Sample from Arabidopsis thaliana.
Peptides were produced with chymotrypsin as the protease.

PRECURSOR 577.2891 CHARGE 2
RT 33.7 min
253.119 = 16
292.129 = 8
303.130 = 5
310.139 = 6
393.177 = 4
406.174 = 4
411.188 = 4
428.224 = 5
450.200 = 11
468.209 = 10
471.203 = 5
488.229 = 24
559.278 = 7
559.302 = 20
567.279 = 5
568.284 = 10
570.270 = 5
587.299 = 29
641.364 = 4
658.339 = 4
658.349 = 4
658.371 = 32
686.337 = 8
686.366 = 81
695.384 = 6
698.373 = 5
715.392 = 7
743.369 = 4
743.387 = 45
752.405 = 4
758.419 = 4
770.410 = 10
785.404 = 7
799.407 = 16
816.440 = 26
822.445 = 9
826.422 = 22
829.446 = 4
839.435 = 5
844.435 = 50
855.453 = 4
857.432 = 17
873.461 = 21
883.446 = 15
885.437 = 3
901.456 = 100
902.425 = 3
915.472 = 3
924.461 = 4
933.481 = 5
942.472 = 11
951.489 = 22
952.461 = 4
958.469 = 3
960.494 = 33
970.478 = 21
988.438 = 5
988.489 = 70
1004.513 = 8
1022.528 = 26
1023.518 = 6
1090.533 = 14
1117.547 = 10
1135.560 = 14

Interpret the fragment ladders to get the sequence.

The uncharged mass of the precursor at m/z 577.2891 (2+) is 1152.564 Da.

y series from the C-terminal end, starting value H2O + H+ (19.018):
y2 253.119: +234.101 = a gap (could be A + Y, or F + S, or H + P, in either order)
y3 310.139: +57.020 = G
y4 411.188: +101.049 = T
y5 468.209: +57.021 = G
y6 567.279: +99.070 = V
y8 822.445: +255.166 = a gap (could be R + V, in either order)
y9 951.489: +129.044 = E
y10 1022.528: +71.039 = A
MH+ exceeds the last y ion by 131.04, corresponding to M

b series, read from the N-terminus, starting from a proton (1.007):
b ion 488.229: +487.222 = a gap of unknown composition
b ion 587.299: +99.070 = V
b ion 686.366: +99.067 = V
b ion 743.387: +57.021 = G
b ion 844.435: +101.048 = T
b ion 901.456: +57.021 = G
b ion 988.489: +87.033 = S
Final b -> MH+ less water: 147.07 = F

Joining the ladders at b 488.229 and y 822.445: 156.10 = R

This spectrum was matched to MAERVVGTGSF, which has a computed mass of 1152.560 Da.

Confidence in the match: 99%
Identified fragments: y2+ (253.119) | y3+ (310.139) | y4+ (411.188) | y5+ (468.209) | y6+ (567.279) | y8+ (822.445) | y9+ (951.489) | y10+ (1022.528) | b4+ (488.229) | b5+ (587.299) | b6+ (686.366) | b7+ (743.387) | b8+ (844.435) | b9+ (901.456) | b10+ (988.489) | y3-H2O+ (292.129) | y4-H2O+ (393.177) | y5-H2O+ (450.200) | y9-H2O+ (933.481) | y10-H2O+ (1004.513) | b4-NH3+ (471.203) | b5-NH3+ (570.270) | b8-H2O+ (826.422) | b9-H2O+ (883.446) | b10-H2O+ (970.478) | a5+ (559.302) | a6+ (658.371) | a7+ (715.392) | a8+ (816.440) | a9+ (873.461) | a10+ (960.494) | prec-H2O++ (568.284) | int(GTGS) (303.130)